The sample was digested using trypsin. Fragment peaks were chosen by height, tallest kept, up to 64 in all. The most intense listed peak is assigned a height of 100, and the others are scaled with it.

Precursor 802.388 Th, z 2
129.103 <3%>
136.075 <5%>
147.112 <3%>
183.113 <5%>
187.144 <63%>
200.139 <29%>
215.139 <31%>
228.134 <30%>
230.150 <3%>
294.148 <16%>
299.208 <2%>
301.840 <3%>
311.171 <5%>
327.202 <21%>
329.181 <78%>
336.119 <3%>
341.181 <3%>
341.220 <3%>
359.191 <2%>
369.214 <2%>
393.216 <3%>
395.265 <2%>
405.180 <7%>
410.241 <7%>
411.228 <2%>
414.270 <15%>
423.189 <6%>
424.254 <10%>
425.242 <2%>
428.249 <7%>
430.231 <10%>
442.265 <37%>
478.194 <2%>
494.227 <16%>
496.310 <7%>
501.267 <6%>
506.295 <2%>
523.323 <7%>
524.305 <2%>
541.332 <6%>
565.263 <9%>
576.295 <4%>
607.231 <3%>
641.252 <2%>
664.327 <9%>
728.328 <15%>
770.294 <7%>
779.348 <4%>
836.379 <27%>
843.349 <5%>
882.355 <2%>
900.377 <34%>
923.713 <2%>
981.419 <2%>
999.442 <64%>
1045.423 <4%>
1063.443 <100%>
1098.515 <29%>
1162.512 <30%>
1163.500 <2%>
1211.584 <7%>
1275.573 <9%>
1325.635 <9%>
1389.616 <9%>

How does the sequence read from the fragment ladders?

The precursor has m/z 802.388 and charge 2+, which gives a neutral mass of 1602.761 Da.

Reading from the C-terminal end, the y series starts at water plus a proton (19.018):
y1 147.112: +128.094 = K
y2 294.148: +147.036 = M(+15.99)
y3 423.189: +129.041 = E
y4 494.227: +71.038 = A
y5 565.263: +71.036 = A
y6 728.328: +163.065 = Y
y7 843.349: +115.021 = D
y8 900.377: +57.028 = G
y9 1063.443: +163.066 = Y
y10 1162.512: +99.069 = V
MH+ - last y ion: 441.26 = a stretch of undetermined residues

We read the b series from the N-terminus, starting from a proton (1.007):
b2 215.139: +214.132 = perhaps L/I + T (order unknown)
b3 329.181: +114.042 = N
b4 442.265: +113.084 = L/I
b5 541.332: +99.067 = V

These singly charged ions give only part of the sequence: (214.132 Da)NLVYGDYAAEM[+15.9949]K. I and L are not distinguished.

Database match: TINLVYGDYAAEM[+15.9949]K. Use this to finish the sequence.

TI accounts for the 214.132 gap (calc. 214.132).
The peptide's calculated mass is 1602.760 Da.

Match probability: 0.99
Fragment annotation: 147.112 -> y1, 294.148 -> y2, 423.189 -> y3, 494.227 -> y4, 565.263 -> y5, 728.328 -> y6, 843.349 -> y7, 900.377 -> y8, 1063.443 -> y9, 1162.512 -> y10, 1275.573 -> y11, 1389.616 -> y12, 215.139 -> b2, 329.181 -> b3, 442.265 -> b4, 541.332 -> b5, 129.103 -> y1-H2O, 230.150 -> y2-CH4SO, 359.191 -> y3-CH4SO, 405.180 -> y3-H2O, 430.231 -> y4-CH4SO, 501.267 -> y5-CH4SO, 664.327 -> y6-CH4SO, 836.379 -> y8-CH4SO, 882.355 -> y8-H2O, 999.442 -> y9-CH4SO, 1045.423 -> y9-H2O, 1098.515 -> y10-CH4SO, 1211.584 -> y11-CH4SO, 1325.635 -> y12-CH4SO, 311.171 -> b3-H2O, 424.254 -> b4-H2O, 425.242 -> b4-NH3, 523.323 -> b5-H2O, 524.305 -> b5-NH3, 187.144 -> a2, 414.270 -> a4, 200.139 -> int(IN-CO), 228.134 -> int(IN), 327.202 -> int(NLV), 336.119 -> int(YGD), 341.220 -> int(INL), 136.075 -> imm Y